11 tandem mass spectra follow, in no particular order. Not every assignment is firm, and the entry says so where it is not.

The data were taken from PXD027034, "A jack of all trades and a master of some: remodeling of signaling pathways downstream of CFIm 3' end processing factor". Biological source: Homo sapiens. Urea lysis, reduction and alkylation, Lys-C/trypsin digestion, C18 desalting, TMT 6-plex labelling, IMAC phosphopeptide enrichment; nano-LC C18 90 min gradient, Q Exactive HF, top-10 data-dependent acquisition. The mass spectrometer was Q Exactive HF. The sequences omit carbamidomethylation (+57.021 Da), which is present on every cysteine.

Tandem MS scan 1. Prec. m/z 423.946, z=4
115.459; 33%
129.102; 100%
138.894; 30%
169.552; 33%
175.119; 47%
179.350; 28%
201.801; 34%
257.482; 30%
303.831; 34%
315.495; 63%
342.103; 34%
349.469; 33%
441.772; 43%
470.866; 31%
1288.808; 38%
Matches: not identified

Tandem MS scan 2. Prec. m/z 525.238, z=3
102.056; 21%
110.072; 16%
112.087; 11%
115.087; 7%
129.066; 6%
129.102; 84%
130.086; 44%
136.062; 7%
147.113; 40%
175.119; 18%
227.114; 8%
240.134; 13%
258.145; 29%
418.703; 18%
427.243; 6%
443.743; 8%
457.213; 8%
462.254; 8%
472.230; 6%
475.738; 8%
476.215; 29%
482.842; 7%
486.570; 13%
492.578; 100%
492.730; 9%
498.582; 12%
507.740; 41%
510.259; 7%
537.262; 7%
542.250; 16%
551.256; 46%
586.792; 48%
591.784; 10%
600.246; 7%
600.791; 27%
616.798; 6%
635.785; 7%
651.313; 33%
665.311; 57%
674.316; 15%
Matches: unidentified

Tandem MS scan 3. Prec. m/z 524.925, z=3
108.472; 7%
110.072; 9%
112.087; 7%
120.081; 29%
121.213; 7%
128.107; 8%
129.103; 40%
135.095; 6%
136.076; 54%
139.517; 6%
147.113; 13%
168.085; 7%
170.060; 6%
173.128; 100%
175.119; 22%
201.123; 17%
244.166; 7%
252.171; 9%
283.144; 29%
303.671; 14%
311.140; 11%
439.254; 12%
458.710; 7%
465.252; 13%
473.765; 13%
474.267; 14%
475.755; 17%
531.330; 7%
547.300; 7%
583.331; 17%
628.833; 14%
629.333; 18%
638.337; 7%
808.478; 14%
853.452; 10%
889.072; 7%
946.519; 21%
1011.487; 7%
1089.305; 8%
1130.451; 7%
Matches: unknown

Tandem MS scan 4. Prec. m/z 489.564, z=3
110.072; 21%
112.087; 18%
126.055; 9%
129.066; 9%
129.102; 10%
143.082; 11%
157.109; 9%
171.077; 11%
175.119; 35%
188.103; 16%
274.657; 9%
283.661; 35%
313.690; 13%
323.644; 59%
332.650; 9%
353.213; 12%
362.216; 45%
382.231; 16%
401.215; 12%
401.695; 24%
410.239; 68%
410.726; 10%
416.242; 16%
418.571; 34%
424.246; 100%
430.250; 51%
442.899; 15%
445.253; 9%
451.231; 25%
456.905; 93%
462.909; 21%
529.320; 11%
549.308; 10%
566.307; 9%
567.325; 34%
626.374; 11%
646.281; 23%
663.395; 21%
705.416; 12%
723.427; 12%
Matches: {"RRS(ph)PS(ph)PPPTRR": "confident, 99%"}
Monoisotopic mass: 1465.6705 Da
Explained intensity: 40%
Fragment matches:
110.072; 21% <none>
112.087; 18% <immonium R-NH3>
126.055; 9% <none>
129.066; 9% <none>
129.102; 10% <none>
143.082; 11% <none>
157.109; 9% <b(2)++>
171.077; 11% <none>
175.119; 35% <y(1)>
188.103; 16% <none>
274.657; 9% <none>
283.661; 35% <none>
313.690; 13% <y(5)++>
323.644; 59% <b(5)-H3PO4++>
332.650; 9% <none>
353.213; 12% <y(6)-H2O++>
362.216; 45% <y(6)++>
382.231; 16% <b(3)-H3PO4>
401.215; 12% <none>
401.695; 24% <none>
410.239; 68% <none>
410.726; 10% <none>
416.242; 16% <none>
418.571; 34% <none>
424.246; 100% <none>
430.250; 51% <none>
442.899; 15% <none>
445.253; 9% <y(8)-H3PO4++>
451.231; 25% <none>
456.905; 93% <prec-H3PO4+++>
462.909; 21% <none>
529.320; 11% <y(4)>
549.308; 10% <int. PPPTR>
566.307; 9% <none>
567.325; 34% <none>
626.374; 11% <y(5)>
646.281; 23% <b(5)-H3PO4>
663.395; 21% <none>
705.416; 12% <y(6)-H2O>
723.427; 12% <y(6)>

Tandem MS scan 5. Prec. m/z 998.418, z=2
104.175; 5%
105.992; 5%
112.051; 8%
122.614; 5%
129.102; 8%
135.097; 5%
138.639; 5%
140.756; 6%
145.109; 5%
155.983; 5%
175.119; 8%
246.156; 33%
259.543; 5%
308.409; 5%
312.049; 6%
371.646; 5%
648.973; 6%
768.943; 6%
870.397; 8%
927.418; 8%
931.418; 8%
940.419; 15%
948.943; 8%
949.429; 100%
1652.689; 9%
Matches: unidentified

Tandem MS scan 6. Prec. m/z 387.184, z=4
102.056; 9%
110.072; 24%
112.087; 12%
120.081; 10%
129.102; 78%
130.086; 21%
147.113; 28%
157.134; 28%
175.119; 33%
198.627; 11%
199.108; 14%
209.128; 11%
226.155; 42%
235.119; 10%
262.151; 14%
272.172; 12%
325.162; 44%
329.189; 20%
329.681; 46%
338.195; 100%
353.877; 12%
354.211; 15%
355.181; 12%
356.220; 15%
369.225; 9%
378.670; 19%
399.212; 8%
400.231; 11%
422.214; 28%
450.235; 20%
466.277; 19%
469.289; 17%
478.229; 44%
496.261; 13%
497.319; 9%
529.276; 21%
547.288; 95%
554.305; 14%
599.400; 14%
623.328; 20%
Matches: unidentified

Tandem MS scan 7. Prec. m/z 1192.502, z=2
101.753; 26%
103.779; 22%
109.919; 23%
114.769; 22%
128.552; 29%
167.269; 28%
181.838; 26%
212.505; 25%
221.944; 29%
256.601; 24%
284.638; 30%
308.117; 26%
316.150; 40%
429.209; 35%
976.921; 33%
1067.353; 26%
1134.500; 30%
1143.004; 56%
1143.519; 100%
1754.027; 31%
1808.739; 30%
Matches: not identified

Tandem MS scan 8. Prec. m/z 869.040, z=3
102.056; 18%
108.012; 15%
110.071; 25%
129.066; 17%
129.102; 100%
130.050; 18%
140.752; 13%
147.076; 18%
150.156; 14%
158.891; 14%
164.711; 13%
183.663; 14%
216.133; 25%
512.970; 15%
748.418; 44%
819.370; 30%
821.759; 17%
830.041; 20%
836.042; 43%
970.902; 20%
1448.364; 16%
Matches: none found

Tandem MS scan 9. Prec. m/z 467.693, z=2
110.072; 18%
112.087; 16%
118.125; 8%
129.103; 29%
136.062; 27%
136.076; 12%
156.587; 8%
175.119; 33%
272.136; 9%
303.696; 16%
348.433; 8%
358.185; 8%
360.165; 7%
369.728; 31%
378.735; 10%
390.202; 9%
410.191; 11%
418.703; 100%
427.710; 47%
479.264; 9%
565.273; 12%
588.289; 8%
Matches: none found

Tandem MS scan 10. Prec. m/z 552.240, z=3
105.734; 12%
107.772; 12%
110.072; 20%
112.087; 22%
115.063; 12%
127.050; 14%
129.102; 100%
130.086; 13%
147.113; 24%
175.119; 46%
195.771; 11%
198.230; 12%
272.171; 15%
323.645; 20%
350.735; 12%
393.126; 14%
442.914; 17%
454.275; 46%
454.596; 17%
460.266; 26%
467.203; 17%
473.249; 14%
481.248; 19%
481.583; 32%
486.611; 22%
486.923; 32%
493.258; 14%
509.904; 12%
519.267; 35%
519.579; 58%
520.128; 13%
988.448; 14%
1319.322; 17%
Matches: no reliable match

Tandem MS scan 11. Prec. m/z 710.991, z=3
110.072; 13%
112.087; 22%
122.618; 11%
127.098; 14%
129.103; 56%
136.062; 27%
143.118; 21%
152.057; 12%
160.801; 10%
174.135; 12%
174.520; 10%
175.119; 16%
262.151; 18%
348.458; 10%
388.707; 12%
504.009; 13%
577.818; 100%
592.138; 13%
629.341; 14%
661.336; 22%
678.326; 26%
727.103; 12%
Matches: no peptide assigned